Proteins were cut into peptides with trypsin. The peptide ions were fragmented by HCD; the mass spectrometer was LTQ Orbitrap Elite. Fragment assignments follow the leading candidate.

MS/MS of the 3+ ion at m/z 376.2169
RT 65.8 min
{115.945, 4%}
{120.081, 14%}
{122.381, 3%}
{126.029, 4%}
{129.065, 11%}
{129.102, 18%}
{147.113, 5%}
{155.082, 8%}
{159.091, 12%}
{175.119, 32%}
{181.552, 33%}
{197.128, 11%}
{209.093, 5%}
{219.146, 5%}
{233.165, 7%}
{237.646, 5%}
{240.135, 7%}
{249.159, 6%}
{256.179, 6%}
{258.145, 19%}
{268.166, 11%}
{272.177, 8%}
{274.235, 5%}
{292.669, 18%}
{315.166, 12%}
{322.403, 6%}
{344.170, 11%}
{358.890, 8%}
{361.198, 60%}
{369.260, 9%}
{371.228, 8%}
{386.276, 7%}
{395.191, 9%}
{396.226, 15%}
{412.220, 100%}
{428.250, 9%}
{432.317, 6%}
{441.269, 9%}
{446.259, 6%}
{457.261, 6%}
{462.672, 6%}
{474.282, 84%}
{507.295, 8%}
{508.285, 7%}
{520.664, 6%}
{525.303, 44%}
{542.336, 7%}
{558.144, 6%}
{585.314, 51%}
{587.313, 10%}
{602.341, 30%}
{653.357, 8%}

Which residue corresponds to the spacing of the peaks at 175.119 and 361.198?
Peak-to-peak difference 186.079; matches tryptophan (W), residue mass 186.079.

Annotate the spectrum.
int. PG	155.082
imm. W	159.091
y1	175.119
y3++	237.646
b2-H2O	240.135
b2	258.145
int. PGL	268.166
y2-NH3	344.170
y2	361.198
b4-NH3	395.191
int. PGLQ	396.226
b4	412.220
y3-NH3	457.261
y3	474.282
b5-H2O	507.295
b5	525.303
y4-NH3	585.314
y4	602.341
b6	653.357

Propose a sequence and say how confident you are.
KEPGLQIWR
Chance of being right: 99%

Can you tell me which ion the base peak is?
The peak at m/z 412.220 belongs to b4, i.e. the first 4 residues (KEPG), charge 1+.

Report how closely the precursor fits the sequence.
The calculated value is m/z 376.2171, and the resulting error is -0.5 ppm.

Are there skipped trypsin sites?
n = 1; after K1.